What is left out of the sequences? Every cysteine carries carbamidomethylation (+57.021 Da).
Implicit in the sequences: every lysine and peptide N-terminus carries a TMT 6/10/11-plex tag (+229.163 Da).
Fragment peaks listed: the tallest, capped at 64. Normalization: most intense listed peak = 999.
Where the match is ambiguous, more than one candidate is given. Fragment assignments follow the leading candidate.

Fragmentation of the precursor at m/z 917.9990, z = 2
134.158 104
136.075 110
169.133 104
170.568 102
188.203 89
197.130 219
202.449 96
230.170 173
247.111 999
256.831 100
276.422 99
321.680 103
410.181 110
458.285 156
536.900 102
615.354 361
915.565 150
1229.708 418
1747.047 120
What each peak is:
247.111 → y(2) +PM
915.565 → b(4)
1229.708 → b(6) +WQ
615.354 → b(6)²⁺
169.133 → internal PV-CO
197.130 → internal PV
136.075 → Imm-Y
230.170 → whole tag
What it could be: {"KAQEWQPVYPM": 0.90}
Chemical formula: C80[13C]8H133N17[15N]2O21S | Calculated mass: 1833.9853 Da | Observed mass: 1833.983 Da

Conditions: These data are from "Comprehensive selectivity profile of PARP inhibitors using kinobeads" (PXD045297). Taxon: Homo sapiens. Lysate mix (HEK293, K-562, placenta, HepG2) incubated with kinobeads and inhibitor dose series (30 uM start, 5-fold dilution); TMT labelled, no offline fractionation, Orbitrap LC-MS/MS. Sample conditions: material: lysate mix of HEK293, K-562, HepG2 cells and placenta; method: kinobeads pull-down, TMT labelled. Protease: trypsin.